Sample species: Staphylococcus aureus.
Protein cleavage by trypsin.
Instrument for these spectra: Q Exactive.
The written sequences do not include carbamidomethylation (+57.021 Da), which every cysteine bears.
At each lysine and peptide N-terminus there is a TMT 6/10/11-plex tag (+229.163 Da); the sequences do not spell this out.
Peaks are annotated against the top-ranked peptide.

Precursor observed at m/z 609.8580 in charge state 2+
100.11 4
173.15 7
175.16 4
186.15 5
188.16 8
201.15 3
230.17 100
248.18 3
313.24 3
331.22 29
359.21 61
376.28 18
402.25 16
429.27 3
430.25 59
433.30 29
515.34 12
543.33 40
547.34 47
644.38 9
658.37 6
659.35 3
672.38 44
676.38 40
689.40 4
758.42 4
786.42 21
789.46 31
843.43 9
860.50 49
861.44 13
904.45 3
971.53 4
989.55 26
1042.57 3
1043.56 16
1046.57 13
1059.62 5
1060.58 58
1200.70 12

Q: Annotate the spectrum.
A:
whole tag	230.17
b1	359.21
b2	430.25
y6	860.50
y3	547.34
b4	672.38
b3	543.33
y4	676.38
y5	789.46
y2	433.30
a1	331.22
b5	786.42
y1	376.28
a2	402.25
a3	515.34
a4	644.38
b6	843.43
y4-H2O	658.37
a5	758.42
y4-NH3	659.35

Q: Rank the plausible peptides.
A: EALENGK (prob. 0.99)

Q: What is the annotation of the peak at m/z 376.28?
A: The identity of the m/z 376.28 peak is y1: the last residue (K), charge 1+.

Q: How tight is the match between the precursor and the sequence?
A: Calc. m/z 609.8583, error -0.6 ppm.